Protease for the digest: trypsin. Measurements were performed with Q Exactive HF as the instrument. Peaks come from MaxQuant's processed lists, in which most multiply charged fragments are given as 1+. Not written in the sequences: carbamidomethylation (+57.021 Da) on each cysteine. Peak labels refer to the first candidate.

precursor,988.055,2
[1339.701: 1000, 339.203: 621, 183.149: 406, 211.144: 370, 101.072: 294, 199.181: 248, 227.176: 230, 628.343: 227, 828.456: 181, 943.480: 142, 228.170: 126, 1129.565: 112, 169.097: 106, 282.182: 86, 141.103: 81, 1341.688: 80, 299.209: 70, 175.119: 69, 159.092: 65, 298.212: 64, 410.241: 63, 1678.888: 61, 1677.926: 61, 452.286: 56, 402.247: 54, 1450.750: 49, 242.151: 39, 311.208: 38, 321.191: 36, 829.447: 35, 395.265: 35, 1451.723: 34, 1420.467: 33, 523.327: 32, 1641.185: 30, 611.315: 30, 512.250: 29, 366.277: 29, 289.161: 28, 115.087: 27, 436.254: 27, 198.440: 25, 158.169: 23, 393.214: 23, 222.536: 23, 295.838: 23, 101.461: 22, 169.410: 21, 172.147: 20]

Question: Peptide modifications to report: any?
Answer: No modification to report.

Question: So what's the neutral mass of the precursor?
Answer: First m/z − 1.00728, then × 2: 1974.095 Da.

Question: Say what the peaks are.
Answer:
- 175.119: y1
- 289.161: y2
- 402.247: y3
- 628.343: y5
- 828.456: y7
- 943.480: y8
- 1129.565: y9
- 1339.701: y11
- 227.176: b2
- 298.212: b3
- 395.265: b4
- 611.315: y5-NH3
- 1450.750: y12-NH3
- 199.181: a2
- 141.103: internal AP-CO
- 169.097: internal AP
- 183.149: internal PL-CO
- 211.144: internal PL
- 242.151: internal LQ
- 282.182: internal LAP
- 339.203: internal PLQ
- 410.241: internal APLQ
- 436.254: internal PLQP
- 452.286: internal LQPL
- 512.250: internal PLWD
- 101.072: imm(Q)
- 159.092: imm(W)

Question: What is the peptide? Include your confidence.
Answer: ILAPLQPLWDSLPELNR
Posterior probability: 0.99

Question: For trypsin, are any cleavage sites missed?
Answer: No site was missed.

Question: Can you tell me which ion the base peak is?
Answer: The peak at m/z 1339.701 is assigned to y11, which represents the last 11 residues (PLWDSLPELNR), charge 1+.

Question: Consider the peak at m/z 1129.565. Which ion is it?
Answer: The ion y9 accounts for m/z 1129.565: the last 9 residues (WDSLPELNR), charge 1+.